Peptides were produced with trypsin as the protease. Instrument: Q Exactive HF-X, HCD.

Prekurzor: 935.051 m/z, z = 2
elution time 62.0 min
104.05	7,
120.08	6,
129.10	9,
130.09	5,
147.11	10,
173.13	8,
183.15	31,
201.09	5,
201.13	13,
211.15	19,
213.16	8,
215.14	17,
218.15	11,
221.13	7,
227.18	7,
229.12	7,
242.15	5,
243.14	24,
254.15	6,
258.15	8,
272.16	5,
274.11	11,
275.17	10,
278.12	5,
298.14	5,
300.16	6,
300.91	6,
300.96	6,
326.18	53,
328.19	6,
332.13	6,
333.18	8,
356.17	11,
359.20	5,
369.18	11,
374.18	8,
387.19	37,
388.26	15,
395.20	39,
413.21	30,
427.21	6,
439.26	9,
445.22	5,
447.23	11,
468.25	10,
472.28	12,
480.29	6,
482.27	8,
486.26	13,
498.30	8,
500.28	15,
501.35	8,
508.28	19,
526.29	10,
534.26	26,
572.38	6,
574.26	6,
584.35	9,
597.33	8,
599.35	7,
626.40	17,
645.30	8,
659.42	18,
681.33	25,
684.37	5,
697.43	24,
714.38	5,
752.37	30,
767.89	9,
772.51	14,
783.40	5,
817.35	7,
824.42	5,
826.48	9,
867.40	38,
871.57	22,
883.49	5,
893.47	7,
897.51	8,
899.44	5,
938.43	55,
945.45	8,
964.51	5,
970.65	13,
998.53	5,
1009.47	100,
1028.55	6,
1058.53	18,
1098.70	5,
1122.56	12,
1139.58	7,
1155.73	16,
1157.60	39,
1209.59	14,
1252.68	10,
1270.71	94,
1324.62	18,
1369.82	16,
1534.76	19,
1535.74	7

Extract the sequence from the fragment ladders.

The precursor's neutral mass is 1868.087 Da, given m/z 935.051 and charge 2+.

Series: y; read from: C-terminus; start: water plus a proton (19.018):
y1 147.11: +128.09 = K
y2 275.17: +128.06 = Q
y3 388.26: +113.09 = L/I
y4 501.35: +113.09 = L/I
y5 572.38: +71.03 = A
y6 659.42: +87.04 = S
y7 772.51: +113.09 = L/I
y8 871.57: +99.06 = V
y9 970.65: +99.08 = V
y10 1098.70: +128.05 = Q
y11 1155.73: +57.03 = G
y13 1369.82: +214.09 = a gap (could be D + V, in either order)
From the final y ion to the full peptide (MH+): 499.27 = a gap, not read here

b ions in order from the N-terminus, measured from a proton (1.007):
b2 201.13: +200.12 = a gap (could be L/I + S, or T + V, in either order)
b3 272.16: +71.03 = A
b4 387.19: +115.03 = D
b5 500.28: +113.09 = L/I
b6 599.35: +99.07 = V
b7 714.38: +115.03 = D
b? 998.53: +284.15 = a gap (could be Q + R, in either order)

Partial sequence: <gap 200.12>ADLVDGQVVLSALLQK. Each L may be isoleucine.

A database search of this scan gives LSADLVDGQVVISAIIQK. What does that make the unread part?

LS accounts for the 200.12 gap (calc. 200.116).
Calculated mass 1868.062 Da; observed 1868.087 Da.

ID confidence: near certain
Labelled peaks: 129.10 is y1-H2O; 130.09 is y1-NH3; 147.11 is y1; 173.13 is a2; 201.13 is b2; 254.15 is b3-H2O; 258.15 is y2-NH3; 272.16 is b3; 274.11 is internal SAD; 275.17 is y2; 300.16 is internal ADL; 328.19 is internal DLV; 359.20 is a4; 369.18 is b4-H2O; 387.19 is b4; 388.26 is y3; 472.28 is a5; 482.27 is b5-H2O; 500.28 is b5; 501.35 is y4; 572.38 is y5; 599.35 is b6; 659.42 is y6; 714.38 is b7; 772.51 is y7; 826.48 is y16-NH3^2; 871.57 is y8; 970.65 is y9; 998.53 is b10; 1098.70 is y10; 1155.73 is y11; 1369.82 is y13
Another precursor seems to contribute: ELMAEAGDKLVLPIDSIAADAFSNDAK [z=3] - 218.15 is y2; 243.14 is b2; 333.18 is y3; 374.18 is b3; 445.22 is b4; 447.23 is y4; 534.26 is y5; 574.26 is b5; 645.30 is b6; 681.33 is y6; 752.37 is y7; 817.35 is b8; 867.40 is y8; 938.43 is y9; 945.45 is b9; 1009.47 is y10; 1058.53 is b10; 1122.56 is y11; 1157.60 is b11; 1209.59 is y12; 1324.62 is y13; 1534.76 is y15